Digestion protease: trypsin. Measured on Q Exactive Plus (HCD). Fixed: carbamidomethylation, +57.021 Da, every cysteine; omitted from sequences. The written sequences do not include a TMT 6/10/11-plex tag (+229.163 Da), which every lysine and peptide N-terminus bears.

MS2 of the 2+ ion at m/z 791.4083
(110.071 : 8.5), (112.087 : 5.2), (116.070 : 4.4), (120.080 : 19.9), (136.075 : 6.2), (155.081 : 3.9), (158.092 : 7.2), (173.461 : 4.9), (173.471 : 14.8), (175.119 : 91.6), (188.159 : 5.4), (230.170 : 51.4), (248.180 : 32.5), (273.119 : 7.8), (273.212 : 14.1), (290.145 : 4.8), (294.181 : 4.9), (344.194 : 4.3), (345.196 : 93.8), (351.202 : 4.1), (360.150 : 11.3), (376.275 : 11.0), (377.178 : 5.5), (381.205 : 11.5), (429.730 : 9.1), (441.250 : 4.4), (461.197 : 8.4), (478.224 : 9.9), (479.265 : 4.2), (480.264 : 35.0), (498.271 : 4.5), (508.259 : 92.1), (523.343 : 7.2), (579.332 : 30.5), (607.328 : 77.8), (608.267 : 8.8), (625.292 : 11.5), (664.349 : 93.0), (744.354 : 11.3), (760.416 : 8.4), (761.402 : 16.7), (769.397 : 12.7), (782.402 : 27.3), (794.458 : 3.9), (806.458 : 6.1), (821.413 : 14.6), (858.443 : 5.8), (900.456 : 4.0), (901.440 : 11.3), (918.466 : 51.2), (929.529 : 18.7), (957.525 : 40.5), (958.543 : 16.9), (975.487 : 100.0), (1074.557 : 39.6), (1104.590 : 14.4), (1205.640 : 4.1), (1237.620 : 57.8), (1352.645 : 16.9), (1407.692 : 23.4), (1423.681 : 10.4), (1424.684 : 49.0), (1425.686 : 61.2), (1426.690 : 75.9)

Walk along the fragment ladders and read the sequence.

The precursor's neutral mass is 1580.802 Da, given m/z 791.4083 and charge 2+.

Take water plus a proton (19.018) as the start and read the y series from the C-terminus:
y1 175.119: +156.101 = R
y2 290.145: +115.026 = D
y3 377.178: +87.033 = S
y4 478.224: +101.046 = T
y5 625.292: +147.068 = F
y7 821.413: +196.121 = tentatively P + V, order unknown
y8 918.466: +97.053 = P
y9 975.487: +57.021 = G
y10 1074.557: +99.070 = V
y11 1237.620: +163.063 = Y
From the final y ion to the whole peptide (MH+): 344.19 = D with the terminal +229.16

b ions: N-terminus first, starting mass one proton (1.007):
b1 345.196: +344.189 = D with the terminal +229.16
b2 508.259: +163.063 = Y
b3 607.328: +99.069 = V
b4 664.349: +57.021 = G
b5 761.402: +97.053 = P
b7 957.525: +196.123 = tentatively P + V, order unknown
b8 1104.590: +147.065 = F
b9 1205.640: +101.050 = T
b11 1407.692: +202.052 = tentatively D + S, order unknown
Whole peptide (MH+, less water) minus the last b ion: 156.11 = R

These singly charged ions give only part of the sequence: DYVGP(196.123 Da)FTSDR.

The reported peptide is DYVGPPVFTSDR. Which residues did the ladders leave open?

196.123: PV, 196.121 by calculation
Peptide mass: 1580.804 Da (calculated).

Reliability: 99%
Annotation: 112.087 is imm R-17, 120.080 is imm F, 136.075 is imm Y, 155.081 is GP internal, 158.092 is y1-17, 175.119 is y1, 230.170 is tag ion, 273.119 is y2-17, 290.145 is y2, 294.181 is PPV internal, 344.194 is PVF internal, 345.196 is b1, 351.202 is VGPP internal, 360.150 is y3-17, 377.178 is y3, 441.250 is PPVF internal, 461.197 is y4-17, 478.224 is y4, 480.264 is a2, 508.259 is b2, 579.332 is a3, 607.328 is b3, 608.267 is y5-17, 625.292 is y5, 664.349 is b4, 761.402 is b5, 782.402 is parent-18(2+), 821.413 is y7, 900.456 is y8-18, 901.440 is y8-17, 918.466 is y8, 929.529 is a7, 957.525 is b7, 975.487 is y9, 1074.557 is y10, 1104.590 is b8, 1205.640 is b9, 1237.620 is y11, 1407.692 is b11